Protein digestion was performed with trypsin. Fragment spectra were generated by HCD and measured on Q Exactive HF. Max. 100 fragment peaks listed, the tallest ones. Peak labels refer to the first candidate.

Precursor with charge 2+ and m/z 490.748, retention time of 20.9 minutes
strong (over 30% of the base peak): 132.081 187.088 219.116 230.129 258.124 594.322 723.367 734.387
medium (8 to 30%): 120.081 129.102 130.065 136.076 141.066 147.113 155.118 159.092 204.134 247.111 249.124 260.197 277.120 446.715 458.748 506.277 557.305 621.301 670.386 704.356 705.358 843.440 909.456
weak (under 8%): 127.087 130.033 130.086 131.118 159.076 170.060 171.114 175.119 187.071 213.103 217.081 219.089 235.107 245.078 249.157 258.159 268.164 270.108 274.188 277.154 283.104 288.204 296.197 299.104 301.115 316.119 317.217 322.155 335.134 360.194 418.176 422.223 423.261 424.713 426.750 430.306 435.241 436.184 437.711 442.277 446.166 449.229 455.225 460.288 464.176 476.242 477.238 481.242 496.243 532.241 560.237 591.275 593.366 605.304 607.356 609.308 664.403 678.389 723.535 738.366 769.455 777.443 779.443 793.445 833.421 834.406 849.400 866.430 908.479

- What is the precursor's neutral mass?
  Using (m/z − 1.00728) × 2, the mass is 979.481 Da.

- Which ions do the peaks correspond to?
  - 129.102: y1-H2O+
- 130.086: y1-NH3+
- 136.076: immonium Y
- 147.113: y1+
- 159.092: immonium W
- 230.129: a2+
- 258.124: b2+
- 260.197: y2+
- 283.104: int. EGN-H2O
- 301.115: int. EGN
- 335.134: int. GNY
- 423.261: y3+
- 446.715: y7-NH3++
- 455.225: y7++
- 464.176: int. EGNY
- 594.322: y5+
- 705.358: y6-H2O+
- 723.367: y6+

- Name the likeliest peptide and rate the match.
  AWEGNYLK
Confidence: very high
Competing matches: n/a

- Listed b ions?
  b2.